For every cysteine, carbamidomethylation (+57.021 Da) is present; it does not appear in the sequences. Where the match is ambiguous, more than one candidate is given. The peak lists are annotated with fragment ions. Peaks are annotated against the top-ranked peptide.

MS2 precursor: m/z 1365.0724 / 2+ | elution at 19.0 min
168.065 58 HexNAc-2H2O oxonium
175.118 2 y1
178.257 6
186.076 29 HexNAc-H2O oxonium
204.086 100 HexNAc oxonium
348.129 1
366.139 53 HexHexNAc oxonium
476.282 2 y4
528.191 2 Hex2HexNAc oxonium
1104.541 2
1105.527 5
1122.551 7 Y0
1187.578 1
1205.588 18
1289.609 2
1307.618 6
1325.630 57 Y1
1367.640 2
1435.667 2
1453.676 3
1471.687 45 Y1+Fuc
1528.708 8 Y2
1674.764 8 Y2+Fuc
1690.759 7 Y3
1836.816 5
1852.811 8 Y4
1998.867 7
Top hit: EQQFN(HexNAc4Hex4Fuc1)STIR
ID confidence: 0.90
Could also be: n/a
PTMs: an N-glycan of composition HexNAc4Hex4Fuc1 on N5; Molecular formula: C109H177N19O61; Intensity explained: 87%; Precursor neutral mass: 2728.130 Da; Residues the ladder does not order: E1-N5, S6-I8

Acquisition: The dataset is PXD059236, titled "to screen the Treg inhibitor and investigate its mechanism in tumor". The sample analysed here came from Homo sapiens. The study repurposes the cardiac glycoside Lanatoside C (Lac) as an inhibitor of the FOXP3/RUNX1 complex in regulatory T cells. Lac causes proteasomal degradation of RUNX1. To find the E3 ligase responsible, HEK293T cells expressing tagged RUNX1 were treated with MG132 and Lac, and RUNX1 immunoprecipitates (with IgG control) were analysed by IP-MS in three biological replicates. Conditions of this sample: strain: HEK293T expressing RUNX1-Clu-Myc; genotype: overexpression of RUNX1-Clu-Myc; treatment: MG132 then Lanatoside C; dose: MG132 5 µM; time: MG132 1 h, then Lanatoside C 6 h. Proteolysis: trypsin. Data were collected with HCD fragmentation on Orbitrap Fusion Lumos.